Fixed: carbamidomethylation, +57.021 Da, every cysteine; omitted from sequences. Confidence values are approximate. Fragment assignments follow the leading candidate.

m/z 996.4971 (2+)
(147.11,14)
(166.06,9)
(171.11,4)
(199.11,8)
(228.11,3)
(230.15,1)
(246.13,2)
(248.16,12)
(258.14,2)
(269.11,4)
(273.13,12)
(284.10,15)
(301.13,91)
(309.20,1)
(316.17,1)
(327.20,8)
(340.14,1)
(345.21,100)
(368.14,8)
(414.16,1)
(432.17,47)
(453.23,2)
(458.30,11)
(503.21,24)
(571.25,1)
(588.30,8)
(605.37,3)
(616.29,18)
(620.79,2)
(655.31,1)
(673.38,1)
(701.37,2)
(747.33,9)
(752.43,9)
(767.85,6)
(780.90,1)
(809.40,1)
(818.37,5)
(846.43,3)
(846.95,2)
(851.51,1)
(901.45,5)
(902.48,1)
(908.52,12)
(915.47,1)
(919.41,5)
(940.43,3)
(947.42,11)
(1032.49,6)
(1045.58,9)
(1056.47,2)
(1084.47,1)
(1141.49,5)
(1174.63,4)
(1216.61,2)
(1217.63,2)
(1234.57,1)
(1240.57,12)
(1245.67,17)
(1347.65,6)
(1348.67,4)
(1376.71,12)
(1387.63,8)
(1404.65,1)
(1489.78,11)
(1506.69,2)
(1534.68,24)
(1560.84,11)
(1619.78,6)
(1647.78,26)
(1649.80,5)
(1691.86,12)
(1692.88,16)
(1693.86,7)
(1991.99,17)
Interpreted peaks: y1 +K (147.11) | y2 +T (248.16) | y3 +P (345.21) | y4 +L (458.30) | y5 +F (605.37) | y6 +F (752.43) | y7 +V (851.51) | y8 +G (908.52) | y9 +H (1045.58) | y10 +E (1174.63) | y11 +A (1245.67) | y12 +M (1376.71) | y13 +L (1489.78) | y14 +A (1560.84) | y14++ (780.90) | y15 +M (1691.86) | y15++ (846.43) | b2 +YH (301.13) | b3 +M (432.17) | b4 +A (503.21) | b5 +L (616.29) | b6 +M (747.33) | b7 +A (818.37) | b8 +E (947.42) | b9 +H (1084.47) | b10 +G (1141.49) | b10++ (571.25) | b11 +V (1240.57) | b11++ (620.79) | b12 +F (1387.63) | b13 +F (1534.68) | b13++ (767.85) | b14 +L (1647.78) | y2-H2O (230.15) | y3-H2O (327.20) | b3-H2O (414.16) | a2 (273.13) | a5 (588.30) | a8 (919.41) | a13 (1506.69) | a14 (1619.78) | precursor (1991.99) | int PT-CO (171.11) | int PT (199.11) | int HM (269.11) | int MAL (316.17) | int HMA (340.14) | int HMAL (453.23)
Suggested sequence: YHMALMAEHGVFFLPTK
Estimated probability: 99%
PTMs: none
Theoretical neutral mass: 1990.9797 Da
Intensity explained: 85%
Backbone bonds with an ion: 15 of 16
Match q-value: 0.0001
From protein: Glutamate-1-semialdehyde 2,1-aminomutase (hemL1, A0A060HG29)
Observed mass: 1990.980 Da

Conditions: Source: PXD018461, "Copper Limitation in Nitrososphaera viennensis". Biological source: Nitrososphaera viennensis EN76. Sample details: strain: EN76; material: cells; treatment: copper limitation (TETA chelator); time: 13 days; extract: TRIzol protein extract. The peptides come from proteins digested with trypsin. Recorded on Q Exactive Plus. The software merged each recognised isotope cluster into one peak at charge 1.